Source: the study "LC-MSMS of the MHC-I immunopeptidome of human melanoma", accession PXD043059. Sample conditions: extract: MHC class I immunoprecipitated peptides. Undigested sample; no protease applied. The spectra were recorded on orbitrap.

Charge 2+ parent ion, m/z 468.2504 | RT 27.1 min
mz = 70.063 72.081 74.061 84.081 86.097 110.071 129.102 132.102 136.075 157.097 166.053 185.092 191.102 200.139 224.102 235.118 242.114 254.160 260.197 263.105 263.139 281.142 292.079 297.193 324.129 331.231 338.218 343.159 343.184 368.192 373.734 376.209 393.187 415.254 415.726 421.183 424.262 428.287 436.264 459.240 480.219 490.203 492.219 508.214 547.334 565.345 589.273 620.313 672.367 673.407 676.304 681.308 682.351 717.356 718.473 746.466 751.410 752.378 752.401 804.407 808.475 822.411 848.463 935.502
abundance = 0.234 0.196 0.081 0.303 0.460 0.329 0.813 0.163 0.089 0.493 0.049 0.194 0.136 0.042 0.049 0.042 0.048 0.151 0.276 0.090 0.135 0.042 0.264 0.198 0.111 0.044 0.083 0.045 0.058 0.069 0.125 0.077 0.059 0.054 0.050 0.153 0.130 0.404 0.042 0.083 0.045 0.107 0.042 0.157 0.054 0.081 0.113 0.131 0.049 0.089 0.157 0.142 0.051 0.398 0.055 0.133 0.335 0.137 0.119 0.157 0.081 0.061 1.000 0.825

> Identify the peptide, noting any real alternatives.
SPGEHPAKL
Confidence in the match: firm, 99%

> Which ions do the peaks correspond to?
y1+	132.102
y2+	260.197
y3+	331.231
y4+	428.287
y5+	565.345
y7+	751.410
y7++	376.209
y8+	848.463
b2+	185.092
b3+	242.114
b5+	508.214
b7+	676.304
b8+	804.407
y8-H2O++	415.726
b3-H2O+	224.102
b5-H2O+	490.203
a2+	157.097
a5+	480.219
internal AK	200.139
internal HP	235.118
internal PAK	297.193
internal GEH	324.129
internal PGEH	421.183
internal PGEHPA	589.273
imm K-NH3	84.081
imm L/I	86.097
imm H	110.071

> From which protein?
Rho GTPase-activating protein 31 (ARHGAP31, Q2M1Z3), residues 1080 to 1088.

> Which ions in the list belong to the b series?
b2, b3, b5, b7 and b8.

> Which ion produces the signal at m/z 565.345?
It is y5+ at m/z 565.345: the last 5 residues (HPAKL), charge 1+.